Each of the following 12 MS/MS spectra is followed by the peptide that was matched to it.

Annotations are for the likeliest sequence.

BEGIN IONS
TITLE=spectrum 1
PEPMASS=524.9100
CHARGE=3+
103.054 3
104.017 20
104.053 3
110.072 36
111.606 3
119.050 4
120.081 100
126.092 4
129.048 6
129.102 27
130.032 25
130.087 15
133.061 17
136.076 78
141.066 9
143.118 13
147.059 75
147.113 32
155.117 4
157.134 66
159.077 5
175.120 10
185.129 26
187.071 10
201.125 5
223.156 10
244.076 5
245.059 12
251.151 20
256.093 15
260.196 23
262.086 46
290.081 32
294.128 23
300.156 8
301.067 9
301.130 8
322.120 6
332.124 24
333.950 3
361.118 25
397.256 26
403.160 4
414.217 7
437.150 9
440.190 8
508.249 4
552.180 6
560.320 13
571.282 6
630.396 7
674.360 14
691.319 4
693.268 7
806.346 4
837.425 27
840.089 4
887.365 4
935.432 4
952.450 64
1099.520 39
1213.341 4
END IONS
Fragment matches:
mz,ion
147.113,y1 +K
260.196,y2 +L
397.256,y3 +H
560.320,y4 +Y
674.360,y5 +N
837.425,y6 +Y
952.450,y7 +D
1099.520,y8 +F
185.129,b2 +IA
300.156,b3 +D
129.102,y1-H2O
130.087,y1-NH3
935.432,y7-NH3
157.134,a2
159.077,int(AD-CO)
187.071,int(AD)
223.156,int(HL-CO)
251.151,int(HL)
262.086,int(DC[+71.0371]-CO)
290.081,int(DC[+71.0371])
294.128,int(C[+71.0371]F-CO)
301.130,int(YH)
322.120,int(C[+71.0371]F)
361.118,int(ADC[+71.0371])
414.217,int(YHL)
437.150,int(DC[+71.0371]F)
552.180,int(DC[+71.0371]FD)
110.072,imm H
120.081,imm F
136.076,imm Y
Possible peptides: {"IADC[+71.0371]FDYNYHLK": "90%"}
Protein: Adenylosuccinate lyase (purB, P12047)

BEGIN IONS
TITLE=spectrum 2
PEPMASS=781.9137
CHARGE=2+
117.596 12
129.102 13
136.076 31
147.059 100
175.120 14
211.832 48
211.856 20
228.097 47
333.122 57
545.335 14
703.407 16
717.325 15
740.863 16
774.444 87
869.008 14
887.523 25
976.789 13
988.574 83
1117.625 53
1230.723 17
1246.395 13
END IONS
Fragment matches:
mz,ion
175.120,y1 +R
545.335,y5
703.407,y7 +SA
774.444,y8 +A
887.523,y9 +I
988.574,y10 +T
1117.625,y11 +E
1230.723,y12 +I
333.122,b3 +TGC[+71.0371]
Possible peptides: {"TGC[+71.0371]IETIASATGIVR": "90%"}
Protein: Glucokinase (glcK, P54495)

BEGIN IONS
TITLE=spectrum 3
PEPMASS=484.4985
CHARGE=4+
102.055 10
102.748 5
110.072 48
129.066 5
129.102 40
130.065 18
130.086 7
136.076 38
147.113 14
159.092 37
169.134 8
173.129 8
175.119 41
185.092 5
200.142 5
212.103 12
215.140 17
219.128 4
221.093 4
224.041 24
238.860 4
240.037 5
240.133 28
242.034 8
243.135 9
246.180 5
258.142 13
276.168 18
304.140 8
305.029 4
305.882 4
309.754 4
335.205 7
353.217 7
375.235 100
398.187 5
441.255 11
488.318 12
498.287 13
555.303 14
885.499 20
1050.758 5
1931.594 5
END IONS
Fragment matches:
mz,ion
175.119,y1 +R
276.168,y2 +T
375.235,y3 +V
488.318,y4 +I
885.499,y7 +PNW
555.303,y9^2 +SH
258.142,b2 +EK
240.133,b2-H2O
353.217,b3-H2O
102.055,a1
185.092,int(PS)
212.103,int(NP)
215.140,int(IE-CO)
243.135,int(IE)
110.072,imm H
159.092,imm W
Possible peptides: {"EKIEDNPSHPNWIVTR": "90%"}
Formula: C85H131N25O27 | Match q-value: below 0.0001 | Protein: Transcriptional regulatory protein WalR (walR, P37478) | Stretches of unproven order: E1-K2, I3-P7, S8-H9, P10-W12

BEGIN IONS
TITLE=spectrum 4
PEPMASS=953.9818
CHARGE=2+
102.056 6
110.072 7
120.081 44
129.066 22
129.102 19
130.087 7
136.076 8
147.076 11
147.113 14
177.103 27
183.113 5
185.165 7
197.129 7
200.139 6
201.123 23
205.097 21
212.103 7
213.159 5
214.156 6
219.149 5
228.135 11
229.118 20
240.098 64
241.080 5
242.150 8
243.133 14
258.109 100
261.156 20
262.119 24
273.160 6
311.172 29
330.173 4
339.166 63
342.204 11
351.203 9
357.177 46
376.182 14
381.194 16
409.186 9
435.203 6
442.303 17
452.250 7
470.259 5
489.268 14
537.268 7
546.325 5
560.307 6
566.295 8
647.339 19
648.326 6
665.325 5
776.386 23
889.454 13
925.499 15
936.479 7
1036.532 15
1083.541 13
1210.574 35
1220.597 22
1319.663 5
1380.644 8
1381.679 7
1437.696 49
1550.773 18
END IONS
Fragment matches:
mz,ion
147.113,y1 +K
261.156,y2 +N
376.182,y3 +D
489.268,y4 +L
560.307,y5 +A
647.339,y6 +S
776.386,y7 +E
889.454,y8 +I
1036.532,y9 +F
1210.574,y10 +C[+71.0371]
1437.696,y13 +GGL
1550.773,y14 +L
258.109,b2 +EQ
357.177,b3 +V
470.259,b4 +L
129.102,y1-H2O
130.087,y1-NH3
240.098,b2-H2O
241.080,b2-NH3
339.166,b3-H2O
452.250,b4-H2O
566.295,b6-H2O
102.056,a1
185.165,int(VL-CO)
200.139,int(QV-CO)
201.123,int(LD-CO)
213.159,int(VL)
228.135,int(QV)
229.118,int(LD)
243.133,int(IE)
120.081,imm F
Possible peptides: {"EQVLGGLC[+71.0371]FIESALDNK": "90%"}
Protein: Uncharacterized oxidoreductase YkpB (ykpB, O31717)

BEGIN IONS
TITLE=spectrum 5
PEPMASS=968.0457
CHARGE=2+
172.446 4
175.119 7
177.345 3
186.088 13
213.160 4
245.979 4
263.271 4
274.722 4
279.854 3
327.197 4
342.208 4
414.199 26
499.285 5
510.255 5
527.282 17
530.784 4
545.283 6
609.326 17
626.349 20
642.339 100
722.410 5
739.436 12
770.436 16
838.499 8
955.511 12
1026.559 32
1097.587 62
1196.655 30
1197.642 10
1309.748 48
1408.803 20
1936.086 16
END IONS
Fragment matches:
mz,ion
175.119,y1 +R
545.283,y4 +PVC[+71.0371]
642.339,y5 +P
770.436,y6 +K
955.511,y8 +NA
1026.559,y9 +A
1097.587,y10 +A
1196.655,y11 +V
1309.748,y12 +L
1408.803,y13 +V
186.088,b2 +AN
414.199,b4 +LD
527.282,b5 +L
626.349,b6 +V
739.436,b7 +L
838.499,b8 +V
510.255,b5-NH3
609.326,b6-NH3
722.410,b7-NH3
499.285,a5
213.160,int(LV)
Possible peptides: {"ANLDLVLVAANAKPPVC[+71.0371]R": "90%"}
Protein: Translation initiation factor IF-3 (infC, P55872)

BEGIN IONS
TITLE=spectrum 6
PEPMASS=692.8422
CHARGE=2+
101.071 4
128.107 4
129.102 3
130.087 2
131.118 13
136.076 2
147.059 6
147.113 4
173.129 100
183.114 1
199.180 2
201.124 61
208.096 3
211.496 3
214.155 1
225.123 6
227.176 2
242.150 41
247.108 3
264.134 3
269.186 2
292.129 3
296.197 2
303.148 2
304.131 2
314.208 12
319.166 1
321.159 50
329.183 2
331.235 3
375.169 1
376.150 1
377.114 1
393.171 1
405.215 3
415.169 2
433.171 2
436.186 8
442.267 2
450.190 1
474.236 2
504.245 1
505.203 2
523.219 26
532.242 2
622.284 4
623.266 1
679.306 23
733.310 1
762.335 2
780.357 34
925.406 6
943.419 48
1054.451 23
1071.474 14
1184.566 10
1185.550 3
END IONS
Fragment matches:
mz,ion
147.113,y1 +K
321.159,y2 +C[+71.0371]
436.186,y3 +D
523.219,y4 +S
622.284,y5 +V
679.306,y6 +G
780.357,y7 +T
943.419,y8 +Y
1071.474,y9 +Q
1184.566,y10 +I
201.124,b2 +SI
314.208,b3 +I
442.267,b4 +Q
129.102,y1-H2O
130.087,y1-NH3
303.148,y2-H2O
304.131,y2-NH3
505.203,y4-H2O
925.406,y8-H2O
1054.451,y9-NH3
183.114,b2-H2O
296.197,b3-H2O
173.129,a2
199.180,int(II-CO)
214.155,int(IQ-CO)
227.176,int(II)
242.150,int(IQ)
264.134,int(QY-CO)
292.129,int(QY)
377.114,int(SDC[+71.0371])
405.215,int(IQY)
101.071,imm Q
136.076,imm Y
Possible peptides: {"SIIQYTGVSDC[+71.0371]K": "90%"}
Protein: Aspartyl/glutamyl-tRNA(Asn/Gln) amidotransferase subunit B (gatB, O30509)

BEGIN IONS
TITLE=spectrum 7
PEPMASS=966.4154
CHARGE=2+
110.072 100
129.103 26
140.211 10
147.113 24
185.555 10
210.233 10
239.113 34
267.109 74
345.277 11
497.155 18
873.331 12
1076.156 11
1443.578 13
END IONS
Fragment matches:
mz,ion
147.113,y1 +K
267.109,b2 +HE
497.155,b4 +DD
873.331,b7 +FTQ
129.103,y1-H2O
239.113,a2
110.072,imm H
Possible peptides: {"HEDDFTQM[Oxidation]FYNQNVK": "90%"}
Formula: C84H118N22O29S | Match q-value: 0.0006 | Stretches of unproven order: H1-E2, F5-Q7, M8-V14

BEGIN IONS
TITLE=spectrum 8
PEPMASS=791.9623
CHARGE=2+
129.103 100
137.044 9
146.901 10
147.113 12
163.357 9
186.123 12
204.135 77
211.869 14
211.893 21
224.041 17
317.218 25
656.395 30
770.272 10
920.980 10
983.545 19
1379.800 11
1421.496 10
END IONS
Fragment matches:
mz,ion
147.113,y1 +K
204.135,y2 +G
317.218,y3 +I
656.395,y6 +PEL
983.545,y9 +AQQ
1379.800,b13
129.103,y1-H2O
186.123,y2-H2O
Possible peptides: {"KLSATVAQQPELIGK": "90%"}
Formula: C70H123N19O22 | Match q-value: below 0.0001 | Protein: Ribose import binding protein RbsB (rbsB, P36949) | Stretches of unproven order: K1-V6, A7-Q9, P10-L12

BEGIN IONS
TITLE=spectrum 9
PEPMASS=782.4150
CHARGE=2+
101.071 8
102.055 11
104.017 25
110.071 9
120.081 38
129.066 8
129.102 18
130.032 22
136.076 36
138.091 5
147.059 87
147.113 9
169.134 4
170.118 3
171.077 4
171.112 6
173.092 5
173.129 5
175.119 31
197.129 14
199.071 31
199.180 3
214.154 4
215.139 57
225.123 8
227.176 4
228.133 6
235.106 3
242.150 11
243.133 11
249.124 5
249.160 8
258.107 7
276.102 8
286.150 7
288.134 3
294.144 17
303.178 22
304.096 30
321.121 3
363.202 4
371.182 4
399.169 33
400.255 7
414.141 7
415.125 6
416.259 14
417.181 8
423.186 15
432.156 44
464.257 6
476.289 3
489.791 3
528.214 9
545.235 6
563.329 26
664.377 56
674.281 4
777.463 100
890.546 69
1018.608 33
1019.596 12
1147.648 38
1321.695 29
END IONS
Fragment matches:
mz,ion
175.119,y1 +R
303.178,y2 +Q
416.259,y3 +I
563.329,y4 +F
664.377,y5 +T
777.463,y6 +I
890.546,y7 +I
1018.608,y8 +Q
1147.648,y9 +E
1321.695,y10 +C[+71.0371]
243.133,b2 +EI
417.181,b3 +C[+71.0371]
674.281,b5 +EQ
286.150,y2-NH3
225.123,b2-H2O
399.169,b3-H2O
528.214,b4-H2O
102.055,a1
215.139,a2
199.180,int(II-CO)
214.154,int(QI-CO)
227.176,int(II)
242.150,int(QI)
249.124,int(TF)
258.107,int(EQ)
276.102,int(C[+71.0371]E-CO)
304.096,int(C[+71.0371]E)
414.141,int(C[+71.0371]EQ-H2O)
432.156,int(C[+71.0371]EQ)
545.235,int(IC[+71.0371]EQ)
101.071,imm Q
120.081,imm F
Possible peptides: {"EIC[+71.0371]EQIITFIQR": "90%"}
Protein: Uncharacterized protein YyaL (yyaL, P37512)

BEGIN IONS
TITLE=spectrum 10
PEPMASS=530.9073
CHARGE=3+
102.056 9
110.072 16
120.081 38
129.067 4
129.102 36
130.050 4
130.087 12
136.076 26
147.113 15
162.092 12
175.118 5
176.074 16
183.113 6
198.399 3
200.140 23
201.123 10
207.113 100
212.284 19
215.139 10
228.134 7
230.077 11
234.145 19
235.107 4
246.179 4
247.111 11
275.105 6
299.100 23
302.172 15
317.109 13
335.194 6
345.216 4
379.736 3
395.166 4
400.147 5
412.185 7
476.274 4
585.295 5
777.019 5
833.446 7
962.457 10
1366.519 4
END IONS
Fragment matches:
mz,ion
147.113,y1 +K
234.145,y2 +S
335.194,y3 +T
585.295,y5 +SY
962.457,y8 +YDV
235.107,b2 +SF
129.102,y1-H2O
130.087,y1-NH3
207.113,a2
395.166,int(EQH)
102.056,imm E
110.072,imm H
120.081,imm F
136.076,imm Y
Possible peptides: {"SFEQHYDVSYTSK": "99%"}
Formula: C71H99N17O25 | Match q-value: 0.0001 | Protein: Uncharacterized protein YvzF (yvzF, C0H3R3) | Stretches of unproven order: S1-F2, E3-H5, Y6-V8, S9-Y10

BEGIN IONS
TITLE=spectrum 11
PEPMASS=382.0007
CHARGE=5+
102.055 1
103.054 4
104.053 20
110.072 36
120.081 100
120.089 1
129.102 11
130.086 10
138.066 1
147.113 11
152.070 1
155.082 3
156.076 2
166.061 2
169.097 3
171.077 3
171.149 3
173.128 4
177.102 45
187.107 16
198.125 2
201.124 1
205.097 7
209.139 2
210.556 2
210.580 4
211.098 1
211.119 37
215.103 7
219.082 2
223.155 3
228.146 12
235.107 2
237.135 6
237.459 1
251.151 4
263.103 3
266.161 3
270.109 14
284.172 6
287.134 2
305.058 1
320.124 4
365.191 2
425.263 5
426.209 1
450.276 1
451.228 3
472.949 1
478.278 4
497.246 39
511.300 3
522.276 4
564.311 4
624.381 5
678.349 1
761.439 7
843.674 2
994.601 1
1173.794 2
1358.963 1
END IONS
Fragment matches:
mz,ion
147.113,y1 +K
284.172,y2 +H
511.300,y4 +NL
624.381,y5 +L
761.439,y6 +H
228.146,b2 +AR
497.246,b5 +PGD
129.102,y1-H2O
130.086,y1-NH3
266.161,y2-H2O
211.119,b2-NH3
365.191,b4-NH3
155.082,int(PG)
177.102,int(GF-CO)
187.107,int(DV-CO)
205.097,int(GF)
209.139,int(VH-CO)
215.103,int(DV)
223.155,int(HL-CO)
235.107,int(FD-CO)
237.135,int(VH)
251.151,int(HL)
263.103,int(FD)
270.109,int(PGD)
320.124,int(GFD)
426.209,int(RPGD)
451.228,int(DVVH)
478.278,int(HLNL)
104.053,imm M
110.072,imm H
120.081,imm F
Possible peptides: {"ARPGDMGFDVVHLNLHK": "90%"}
Formula: C84H132N26O23S | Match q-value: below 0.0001 | Protein: Probable glycine dehydrogenase (decarboxylating) subunit 2 (gcvPB, P54377) | Stretches of unproven order: A1-R2, P3-D5, M6-V11, N14-L15

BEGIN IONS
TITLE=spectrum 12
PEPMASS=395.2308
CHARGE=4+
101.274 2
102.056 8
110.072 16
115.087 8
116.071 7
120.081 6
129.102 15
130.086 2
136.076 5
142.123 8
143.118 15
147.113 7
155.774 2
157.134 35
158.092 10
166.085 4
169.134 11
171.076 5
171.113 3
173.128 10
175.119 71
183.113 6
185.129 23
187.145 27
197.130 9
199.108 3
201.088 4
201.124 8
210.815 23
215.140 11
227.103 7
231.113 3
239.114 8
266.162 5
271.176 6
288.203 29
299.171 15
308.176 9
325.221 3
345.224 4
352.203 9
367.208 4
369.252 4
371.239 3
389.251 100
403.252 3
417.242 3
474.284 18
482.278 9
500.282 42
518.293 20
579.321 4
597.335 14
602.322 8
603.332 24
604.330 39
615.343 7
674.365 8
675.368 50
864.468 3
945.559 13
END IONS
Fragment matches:
mz,ion
175.119,y1 +R
288.203,y2 +I
389.251,y3 +T
518.293,y4 +E
615.343,y5 +P
308.176,y5^2
215.140,b2 +IT
352.203,b3 +H
482.278,b9^2
158.092,y1-NH3
271.176,y2-NH3
371.239,y3-H2O
500.282,y4-H2O
597.335,y5-H2O
299.171,y5-H2O^2
197.130,b2-H2O
945.559,b9-H2O
187.145,a2
173.128,int(VT-CO)
183.113,int(VT-H2O)
199.108,int(PE-CO)
201.124,int(VT)
227.103,int(PE)
239.114,int(TH)
266.162,int(HK)
325.221,int(KPV)
367.208,int(THK)
102.056,imm E
110.072,imm H
Possible peptides: {"ITHKPVVTSPETIR": "99%"}
Formula: C70H120N20O21 | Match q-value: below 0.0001 | Protein: L-arabinose isomerase (araA, P94523) | Stretches of unproven order: I1-T2, K4-S9

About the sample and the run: Organism of origin: Bacillus subtilis subsp. subtilis str. 168. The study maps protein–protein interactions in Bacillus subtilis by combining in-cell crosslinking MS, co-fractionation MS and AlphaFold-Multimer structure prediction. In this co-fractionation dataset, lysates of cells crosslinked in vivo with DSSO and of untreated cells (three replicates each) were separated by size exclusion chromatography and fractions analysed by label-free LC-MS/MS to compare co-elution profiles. Proteolytic enzyme: trypsin. The instrument was Q Exactive.